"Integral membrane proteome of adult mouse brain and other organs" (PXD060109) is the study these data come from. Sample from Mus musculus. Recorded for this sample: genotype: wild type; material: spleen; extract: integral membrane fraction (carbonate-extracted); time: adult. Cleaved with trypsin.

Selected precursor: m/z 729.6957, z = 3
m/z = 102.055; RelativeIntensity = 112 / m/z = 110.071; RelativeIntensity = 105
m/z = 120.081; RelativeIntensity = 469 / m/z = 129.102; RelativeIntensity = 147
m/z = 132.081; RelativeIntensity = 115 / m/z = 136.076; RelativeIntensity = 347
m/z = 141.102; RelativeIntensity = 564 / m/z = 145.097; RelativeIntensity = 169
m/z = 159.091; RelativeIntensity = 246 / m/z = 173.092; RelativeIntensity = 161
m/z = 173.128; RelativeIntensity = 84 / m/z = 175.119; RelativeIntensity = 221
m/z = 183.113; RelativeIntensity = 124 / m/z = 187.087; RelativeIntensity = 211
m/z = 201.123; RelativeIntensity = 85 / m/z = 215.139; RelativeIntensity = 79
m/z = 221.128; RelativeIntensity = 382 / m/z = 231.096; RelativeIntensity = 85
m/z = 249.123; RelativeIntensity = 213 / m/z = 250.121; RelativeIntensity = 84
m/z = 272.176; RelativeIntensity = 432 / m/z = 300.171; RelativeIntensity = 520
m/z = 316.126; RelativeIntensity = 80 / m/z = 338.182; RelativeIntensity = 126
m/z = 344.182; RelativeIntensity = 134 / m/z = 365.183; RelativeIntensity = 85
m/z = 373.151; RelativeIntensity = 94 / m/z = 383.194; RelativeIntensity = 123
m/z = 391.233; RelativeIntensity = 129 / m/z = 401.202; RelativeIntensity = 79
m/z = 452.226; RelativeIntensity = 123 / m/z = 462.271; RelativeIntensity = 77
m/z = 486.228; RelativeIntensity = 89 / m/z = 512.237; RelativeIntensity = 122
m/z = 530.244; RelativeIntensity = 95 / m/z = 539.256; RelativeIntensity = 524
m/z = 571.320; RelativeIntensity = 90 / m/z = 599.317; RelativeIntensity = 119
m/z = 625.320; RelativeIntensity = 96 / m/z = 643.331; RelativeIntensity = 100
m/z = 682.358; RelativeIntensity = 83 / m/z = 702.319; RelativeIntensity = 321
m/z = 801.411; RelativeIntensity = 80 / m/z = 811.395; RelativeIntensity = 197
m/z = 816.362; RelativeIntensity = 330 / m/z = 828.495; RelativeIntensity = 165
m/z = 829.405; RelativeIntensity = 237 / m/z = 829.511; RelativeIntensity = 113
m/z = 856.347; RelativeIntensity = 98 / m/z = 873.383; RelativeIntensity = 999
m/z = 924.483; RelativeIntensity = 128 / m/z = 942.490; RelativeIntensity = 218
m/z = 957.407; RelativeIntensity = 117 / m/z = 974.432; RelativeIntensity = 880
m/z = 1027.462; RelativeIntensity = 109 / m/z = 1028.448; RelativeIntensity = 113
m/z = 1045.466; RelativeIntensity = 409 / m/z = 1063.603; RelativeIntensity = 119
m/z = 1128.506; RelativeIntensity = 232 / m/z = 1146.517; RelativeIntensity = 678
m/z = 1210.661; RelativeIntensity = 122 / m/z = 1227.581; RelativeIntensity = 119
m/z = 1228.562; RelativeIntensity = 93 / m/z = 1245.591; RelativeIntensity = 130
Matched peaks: y(7) 873.38, y(8) 974.43, y(10) 1146.52, y(4) 539.26, b(2) 300.17, a(2) 272.18, y(9) 1045.47, Y immonium 136.08, y(6) 816.36, y(5) 702.32, W immonium 159.09, b(7) 829.41, y(10)-H2O 1128.51, y(1) 175.12, b(8) 942.49, b(7)-H2O 811.40, TA-CO internal 145.10, TA internal 173.09, LTE internal 344.18, y(11) 1245.59, b(8)-H2O 924.48, y(2) 338.18, VT-H2O internal 183.11, y(3) 452.23, b(5) 599.32, y(11)-H2O 1227.58, y(8)-NH3 957.41, y(9)-NH3 1028.45, E immonium 102.06, y(9)-H2O 1027.46, WEG internal 373.15, y(11)-NH3 1228.56, a(5) 571.32, TE internal 231.10, VT internal 201.12, VT-CO internal 173.13, b(6)-H2O 682.36, a(7) 801.41, WE internal 316.13, EGLT internal 401.20, LT internal 215.14
Top candidate: LWEGLTELVTATGNYSNYR
Posterior probability: 0.99
Calculated mass: 2186.0644 Da | Matched intensity: 71% | Cleavages seen: 14 of 18 | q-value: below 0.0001 | Protein: RAS guanyl-releasing protein 2 (Rasgrp2, Q9QUG9) | Location: 272-290 | Observed mass: 2186.065 Da | Stretches of unproven order: L1-W2, E3-L5, T6-E7